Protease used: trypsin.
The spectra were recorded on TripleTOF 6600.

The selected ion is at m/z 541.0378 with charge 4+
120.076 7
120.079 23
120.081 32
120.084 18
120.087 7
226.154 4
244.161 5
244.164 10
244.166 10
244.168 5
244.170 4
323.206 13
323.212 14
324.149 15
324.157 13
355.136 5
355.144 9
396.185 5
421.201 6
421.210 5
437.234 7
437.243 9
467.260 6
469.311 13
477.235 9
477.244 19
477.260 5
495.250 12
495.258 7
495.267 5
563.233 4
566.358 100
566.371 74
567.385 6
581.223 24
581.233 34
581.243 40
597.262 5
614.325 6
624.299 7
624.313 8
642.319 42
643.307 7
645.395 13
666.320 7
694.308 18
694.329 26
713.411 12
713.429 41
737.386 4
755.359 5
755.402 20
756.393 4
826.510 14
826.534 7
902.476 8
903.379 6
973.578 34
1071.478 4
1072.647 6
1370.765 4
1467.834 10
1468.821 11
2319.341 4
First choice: C[Carbamidomethyl]PPPELPGGPSVFIFPPKPK
How sure: very high, 99%
Modified residues: carbamidomethylation on C1 | Theoretical neutral mass: 2160.1442 Da | Error: -10.2 ppm | Matched intensity: 40% | Backbone bonds with an ion: 11 of 19 | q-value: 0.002 | Neutral mass: 2160.122 Da
Fragment assignments:
- 120.08: imm(F)
- 226.15: y(2)-18
- 244.17: y(2)
- 323.21: PPK internal
- 324.16: PPE internal
- 355.14: b(3)
- 396.19: PGGPS internal
- 421.21: PPPE internal
- 469.31: y(4)
- 495.26: PGGPSV internal
- 563.23: b(5)-18
- 566.37: y(5)
- 581.24: b(5)
- 694.33: b(6)
- 713.43: y(6)
- 826.51: y(7)
- 973.58: y(8)
- 1071.48: b(11)-18
- 1072.65: y(9)
- 1370.77: y(13)
- 1467.83: y(14)